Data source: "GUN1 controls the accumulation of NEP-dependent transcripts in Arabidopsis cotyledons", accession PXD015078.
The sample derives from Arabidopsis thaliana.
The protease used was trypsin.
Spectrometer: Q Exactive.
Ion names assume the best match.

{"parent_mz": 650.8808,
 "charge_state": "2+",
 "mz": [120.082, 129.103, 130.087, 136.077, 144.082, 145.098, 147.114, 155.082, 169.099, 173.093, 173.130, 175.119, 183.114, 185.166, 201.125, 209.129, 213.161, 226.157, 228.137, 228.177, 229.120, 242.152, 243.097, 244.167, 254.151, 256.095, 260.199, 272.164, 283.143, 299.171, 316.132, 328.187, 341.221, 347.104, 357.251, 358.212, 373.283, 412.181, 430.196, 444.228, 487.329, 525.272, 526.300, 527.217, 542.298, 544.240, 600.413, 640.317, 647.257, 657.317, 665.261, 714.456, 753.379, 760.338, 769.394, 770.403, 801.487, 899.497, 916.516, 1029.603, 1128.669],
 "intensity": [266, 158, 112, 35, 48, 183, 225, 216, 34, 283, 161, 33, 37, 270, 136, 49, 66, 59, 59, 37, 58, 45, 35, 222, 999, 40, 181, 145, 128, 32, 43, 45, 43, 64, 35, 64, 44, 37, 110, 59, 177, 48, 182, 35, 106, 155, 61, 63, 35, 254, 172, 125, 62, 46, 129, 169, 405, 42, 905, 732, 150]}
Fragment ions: y1 +K (147.114), y2 +I (260.199), y3 +I (373.283), y4 +N (487.329), y5 +L (600.413), y6 +N (714.456), y7 +S (801.487), y8 +D (916.516), y9 +L (1029.603), y10 +V (1128.669), b2 +AT (173.093), b3 +V (272.164), y1-18 (129.103), y1-17 (130.087), y8-17 (899.497), b2-18 (155.082), b3-18 (254.151), a2 (145.098), a3 (244.167), int TV-28 (173.130), int TV-18 (183.114), int VL-28 (185.166), int TV (201.125), int VL (213.161), int NL (228.137), int LD (229.120), int VLD (328.187), int LNI (341.221), int LDSN (430.196)
Ranked matches:
1. ATVLDSNLNIIK [very high]
PTMs: none | Matched intensity: 71% | Bond coverage: 10 of 11 | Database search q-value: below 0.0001 | Measured neutral mass: 1299.747 Da